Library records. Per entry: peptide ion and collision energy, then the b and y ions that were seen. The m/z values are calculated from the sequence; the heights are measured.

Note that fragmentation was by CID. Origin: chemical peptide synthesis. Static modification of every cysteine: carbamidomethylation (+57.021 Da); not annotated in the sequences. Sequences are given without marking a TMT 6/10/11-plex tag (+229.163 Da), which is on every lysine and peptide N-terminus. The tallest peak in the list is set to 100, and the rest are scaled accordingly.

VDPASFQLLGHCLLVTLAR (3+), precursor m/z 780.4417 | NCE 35
230.648 4 y4^2
246.156 2 y2
329.239 7 b1
359.240 5 y3
393.266 2 y7^2
444.266 63 b2
460.288 21 y4
473.281 4 y8^2
541.811 32 y9^2
559.356 24 y5
570.321 25 y10^2
612.355 21 b4
626.863 18 y11^2
672.440 30 y6
683.405 30 y12^2
697.885 30 b11^2
699.387 46 b5
747.435 9 y13^2
785.524 25 y7
820.969 6 y14^2
834.443 26 b13^2
846.456 15 b6
864.485 6 y15^2
890.984 25 b14^2
900.003 3 y16^2
940.519 31 b15^2
945.555 71 y8
948.530 100 y17^2
974.514 39 b7
991.043 4 b16^2
1006.043 11 y18^2
1047.585 5 b17^2
1082.614 38 y9
1087.599 29 b8
1139.635 87 y10
1200.683 24 b9
1252.719 24 y11
1257.704 29 b10
1365.803 6 y12
1493.862 2 y13

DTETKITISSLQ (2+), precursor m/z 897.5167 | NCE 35
345.197 14 b1
434.225 2 y4
446.245 4 b2
547.309 4 y5
559.853 10 y8^2
573.842 35 b6^2
575.287 18 b3
610.377 8 y9^2
624.366 75 b7^2
648.356 2 y6
676.335 4 b4
680.908 63 b8^2
724.424 100 b9^2
767.940 96 b10^2
824.482 71 b11^2
1033.593 14 b5
1118.698 8 y8
1146.677 20 b6
1219.746 16 y9
1247.725 10 b7
1348.788 4 y10
1360.809 12 b8
1447.841 4 b9
1449.836 12 y11
1534.873 2 b10
1647.957 2 b11

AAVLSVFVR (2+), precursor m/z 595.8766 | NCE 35
175.119 17 y1
274.187 7 y2
301.207 44 b1
372.244 55 b2
421.256 9 y3
471.313 65 b3
520.324 10 y4
584.397 39 b4
607.356 28 y5
671.429 60 b5
720.440 69 y6
770.497 88 b6
819.509 56 y7
890.546 92 y8
917.566 100 b7
1016.634 45 b8

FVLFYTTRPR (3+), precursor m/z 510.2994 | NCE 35
175.119 10 y1
214.640 1 y3^2
265.164 7 y4^2
272.172 24 y2
315.688 9 y5^2
377.239 14 b1
397.219 18 y6^2
428.273 4 y3
470.754 12 y7^2
476.307 48 b2
527.296 9 y8^2
529.320 13 y4
576.830 13 y9^2
589.391 100 b3
629.363 35 b8^2
630.368 32 y5
677.890 25 b9^2
736.460 81 b4
793.432 12 y6
899.523 13 b5
940.500 4 y7
1000.570 3 b6
1053.584 1 y8
1101.618 1 b7

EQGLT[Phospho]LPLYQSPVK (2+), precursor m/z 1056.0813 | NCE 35
359.213 6 b1
376.276 16 y1
475.344 1 y2
487.271 8 b2
544.293 10 b3
572.397 28 y3
657.377 17 b4
659.429 24 y4
727.896 7 y10^2
787.488 10 y5
838.391 2 b5
876.979 1 y13^2
950.551 16 y6
951.475 15 b6
1063.635 8 y7
1160.688 100 y8
1161.612 76 b8
1273.772 56 y9
1324.675 5 b9
1452.734 5 b10
1454.786 4 y10
1539.766 1 b11
1624.891 3 y12
1735.887 7 b13

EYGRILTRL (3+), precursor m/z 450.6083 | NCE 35
251.671 2 y4^2
288.203 2 y2
359.213 46 b1
368.203 100 b4^2
386.264 5 y6^2
389.251 33 y3
414.774 15 y7^2
424.745 10 b5^2
481.287 24 b6^2
496.306 87 y8^2
502.335 61 y4
522.276 23 b2
531.811 26 b7^2
579.298 21 b3
615.419 48 y5

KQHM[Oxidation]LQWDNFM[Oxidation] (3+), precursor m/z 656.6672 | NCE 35
313.122 9 y2
358.247 1 b2^2
426.776 3 b3^2
427.165 7 y3
500.294 3 b4^2
542.192 4 y4
556.836 6 b5^2
587.428 17 b1
620.865 23 b6^2
627.258 2 y9^2
691.287 2 y10^2
713.905 14 b7^2
715.487 1 b2
728.271 5 y5
771.419 46 b8^2
828.440 72 b9^2
852.546 1 b3
856.329 2 y6
901.974 100 b10^2